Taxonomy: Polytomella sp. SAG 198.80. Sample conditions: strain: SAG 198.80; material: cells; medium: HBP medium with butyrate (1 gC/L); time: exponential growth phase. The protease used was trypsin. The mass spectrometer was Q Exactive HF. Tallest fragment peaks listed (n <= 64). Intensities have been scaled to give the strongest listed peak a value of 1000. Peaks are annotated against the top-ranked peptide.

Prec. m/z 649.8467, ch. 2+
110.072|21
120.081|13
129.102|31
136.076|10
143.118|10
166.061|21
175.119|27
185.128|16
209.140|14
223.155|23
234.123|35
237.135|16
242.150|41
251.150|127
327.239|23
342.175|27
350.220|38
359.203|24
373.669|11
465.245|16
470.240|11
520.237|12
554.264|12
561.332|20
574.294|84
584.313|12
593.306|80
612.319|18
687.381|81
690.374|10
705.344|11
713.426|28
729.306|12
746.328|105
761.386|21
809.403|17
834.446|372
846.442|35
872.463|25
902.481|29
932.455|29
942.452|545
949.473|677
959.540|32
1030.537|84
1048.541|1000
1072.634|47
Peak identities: 175.119 y1+, 359.203 y3+, 574.294 y5+, 687.381 y6+, 834.446 y7+, 949.473 y8+, 1048.541 y9+, 593.306 y10++, 251.150 b2+, 350.220 b3+, 465.245 b4+, 612.319 b5+, 342.175 y3-NH3+, 470.240 y4-NH3+, 932.455 y8-NH3+, 1030.537 y9-H2O+, 223.155 a2+, 209.140 HV-CO internal, 237.135 HV internal, 110.072 imm. H, 120.081 imm. F
ID: LHVDFLSQPSR - firm
Modified residues: none
Mass error: +0.7 ppm
Cleavages seen: 8 of 10
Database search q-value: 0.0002
From protein: GST N-terminal domain-containing protein (PPAR00522_LOCUS17437, A0A7S0VEM9)
Protein positions: 5-15
Order not fixed by the main ion series: S7-Q8, P9-S10